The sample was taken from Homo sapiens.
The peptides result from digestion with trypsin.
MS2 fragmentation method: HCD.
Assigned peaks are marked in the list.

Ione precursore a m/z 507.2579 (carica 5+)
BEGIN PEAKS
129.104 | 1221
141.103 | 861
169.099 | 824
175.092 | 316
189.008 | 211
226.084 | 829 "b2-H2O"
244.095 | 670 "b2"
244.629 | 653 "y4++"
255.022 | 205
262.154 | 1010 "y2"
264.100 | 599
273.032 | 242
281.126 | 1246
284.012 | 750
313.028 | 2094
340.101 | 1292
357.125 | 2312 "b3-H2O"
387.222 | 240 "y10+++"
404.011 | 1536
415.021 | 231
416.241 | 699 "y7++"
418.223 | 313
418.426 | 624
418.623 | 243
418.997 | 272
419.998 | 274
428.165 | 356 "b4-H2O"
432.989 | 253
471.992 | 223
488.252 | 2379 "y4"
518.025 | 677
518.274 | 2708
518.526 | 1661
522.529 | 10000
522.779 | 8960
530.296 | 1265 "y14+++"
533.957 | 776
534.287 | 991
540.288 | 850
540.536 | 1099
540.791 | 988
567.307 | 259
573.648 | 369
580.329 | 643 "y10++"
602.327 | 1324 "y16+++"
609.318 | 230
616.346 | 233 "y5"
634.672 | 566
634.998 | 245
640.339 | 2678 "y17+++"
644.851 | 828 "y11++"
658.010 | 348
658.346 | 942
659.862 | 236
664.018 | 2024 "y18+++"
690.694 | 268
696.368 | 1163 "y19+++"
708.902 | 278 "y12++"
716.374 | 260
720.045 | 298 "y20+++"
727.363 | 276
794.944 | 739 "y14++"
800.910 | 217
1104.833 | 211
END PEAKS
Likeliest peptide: ENMAPANSEATKEAKESKKPESR
How sure: 0.99
Competing matches: none close
Modifications: none
Chemical formula: C103H174N32O40S
Precursor error: +9.7 ppm
Explained intensity: 31%
Cleavages seen: 14 of 22
Neutral mass: 2531.253 Da
Order not shown by the fragments: E1-N2, S8-E9, A10-T11, A14-E16, S17-K18, P20-E21, S22-R23